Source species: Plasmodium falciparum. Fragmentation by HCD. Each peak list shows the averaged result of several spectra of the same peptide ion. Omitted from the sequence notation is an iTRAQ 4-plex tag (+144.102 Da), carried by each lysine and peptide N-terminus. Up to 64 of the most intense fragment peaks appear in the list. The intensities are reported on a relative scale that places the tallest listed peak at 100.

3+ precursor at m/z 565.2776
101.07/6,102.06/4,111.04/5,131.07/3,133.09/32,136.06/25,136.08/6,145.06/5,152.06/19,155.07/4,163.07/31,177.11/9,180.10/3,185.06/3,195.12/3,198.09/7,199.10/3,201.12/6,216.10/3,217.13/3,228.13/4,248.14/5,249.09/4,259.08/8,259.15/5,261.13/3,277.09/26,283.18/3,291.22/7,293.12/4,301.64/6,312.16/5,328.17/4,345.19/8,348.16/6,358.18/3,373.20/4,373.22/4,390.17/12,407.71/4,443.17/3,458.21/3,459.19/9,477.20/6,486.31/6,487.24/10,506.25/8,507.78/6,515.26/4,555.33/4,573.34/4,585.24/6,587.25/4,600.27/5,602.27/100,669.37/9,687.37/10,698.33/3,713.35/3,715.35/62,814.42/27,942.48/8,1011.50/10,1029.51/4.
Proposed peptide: NNNDLVQSIM[Oxidation]ELSG
Match confidence: confident
Elemental formula: C66[13C]3H116N19[15N]O27S
Backbone bonds with an ion: 9 of 13
Residues whose order the peaks leave open: I9-L12, S13-G14
Peak assignments: 163.07: y2; 259.15: b1; 373.20: b2; 487.24: b3; 602.27: b4; 715.35: b5; 814.42: b6; 942.48: b7; 1029.51: b8; 145.06: y2-H2O; 585.24: b4-NH3; 698.33: b5-NH3; 1011.50: b8-H2O; 198.09: internal QS-H2O; 201.12: internal SI; 216.10: internal QS; 228.13: internal VQ; 249.09: internal M[Oxidation]E-CO; 259.08: internal M[Oxidation]E-H2O; 261.13: internal IM[Oxidation]; 277.09: internal M[Oxidation]E; 348.16: internal SIM[Oxidation]; 390.17: internal IM[Oxidation]E; 477.20: internal SIM[Oxidation]E; 101.07: immonium Q; 102.06: immonium E